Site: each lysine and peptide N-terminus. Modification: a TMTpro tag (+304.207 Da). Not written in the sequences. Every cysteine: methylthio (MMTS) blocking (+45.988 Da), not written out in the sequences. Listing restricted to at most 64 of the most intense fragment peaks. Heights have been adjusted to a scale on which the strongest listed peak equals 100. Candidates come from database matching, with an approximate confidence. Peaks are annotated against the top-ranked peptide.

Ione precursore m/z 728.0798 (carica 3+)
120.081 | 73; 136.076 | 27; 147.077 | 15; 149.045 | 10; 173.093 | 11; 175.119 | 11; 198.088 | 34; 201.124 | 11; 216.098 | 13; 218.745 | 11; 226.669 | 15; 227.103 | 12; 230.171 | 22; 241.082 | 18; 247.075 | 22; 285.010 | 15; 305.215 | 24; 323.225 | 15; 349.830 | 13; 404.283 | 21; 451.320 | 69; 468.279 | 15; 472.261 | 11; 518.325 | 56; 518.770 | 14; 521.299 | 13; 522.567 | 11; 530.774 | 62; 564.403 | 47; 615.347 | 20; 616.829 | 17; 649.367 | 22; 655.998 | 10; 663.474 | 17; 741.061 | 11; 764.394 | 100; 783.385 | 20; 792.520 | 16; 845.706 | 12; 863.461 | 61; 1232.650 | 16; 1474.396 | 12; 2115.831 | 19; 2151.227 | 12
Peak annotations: 451.32 y1, 564.40 y2, 663.47 y3, 792.52 y4, 518.33 b3, 649.37 b4, 764.39 b5, 863.46 b6, 305.22 cleaved tag
Rank 1: GGVMDVNTALQEVLK (0.99)
Mass error: -6.8 ppm | Matched intensity: 39% | Bonds covered: 8 of 14 | Specificity: one end was not made by the enzyme

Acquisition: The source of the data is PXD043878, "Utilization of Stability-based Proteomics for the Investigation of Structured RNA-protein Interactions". Sample organism: Homo sapiens. Conditions of this sample: strain: LNCaP; material: nuclear lysate. The protease here was trypsin. Which instrument and fragmentation? Orbitrap Exploris 480 and HCD.